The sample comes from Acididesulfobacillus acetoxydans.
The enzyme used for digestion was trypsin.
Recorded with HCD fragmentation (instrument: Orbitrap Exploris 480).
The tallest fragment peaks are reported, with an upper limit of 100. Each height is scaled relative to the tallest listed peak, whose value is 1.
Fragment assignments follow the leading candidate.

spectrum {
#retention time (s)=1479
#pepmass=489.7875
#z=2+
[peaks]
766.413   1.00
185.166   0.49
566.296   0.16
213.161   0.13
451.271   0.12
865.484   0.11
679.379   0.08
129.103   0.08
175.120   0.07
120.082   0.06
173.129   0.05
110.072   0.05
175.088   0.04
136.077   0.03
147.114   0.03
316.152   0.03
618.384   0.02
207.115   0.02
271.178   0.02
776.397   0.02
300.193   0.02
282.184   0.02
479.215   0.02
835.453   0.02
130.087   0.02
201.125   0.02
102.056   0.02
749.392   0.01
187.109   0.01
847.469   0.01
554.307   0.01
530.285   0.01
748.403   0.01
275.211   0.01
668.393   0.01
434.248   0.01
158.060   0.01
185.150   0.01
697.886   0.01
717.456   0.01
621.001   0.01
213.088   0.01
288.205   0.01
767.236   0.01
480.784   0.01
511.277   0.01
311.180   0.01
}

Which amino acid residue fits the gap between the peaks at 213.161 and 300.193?
Gap 87.032: serine (S), residue mass 87.032.

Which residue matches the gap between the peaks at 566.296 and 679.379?
The residue mass of leucine or isoleucine (L/I) is 113.084, which matches the gap of 113.083.

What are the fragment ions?
y1+	175.120
y2+	288.205
y3+	451.271
y4+	566.296
y5+	679.379
y6+	766.413
y7+	865.484
b2+	213.161
b3+	300.193
y2-NH3+	271.178
y6-H2O+	748.403
y6-NH3+	749.392
y7-H2O+	847.469
b3-H2O+	282.184
a2+	185.166
precursor-H2O++	480.784
int. SI-CO	173.129
int. VS	187.109
int. SI	201.125
int. SID	316.152
int. SIDY	479.215
Imm-Y	136.077

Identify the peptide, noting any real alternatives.
* LVSIDYIR 0.99

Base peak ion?
Peak at m/z 766.413, assigned y6+: the last 6 residues (SIDYIR), charge 1+.

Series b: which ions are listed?
b2 and b3.

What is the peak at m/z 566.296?
The peak at m/z 566.296 is the ion y4+, which here means the last 4 residues (DYIR), charge 1+.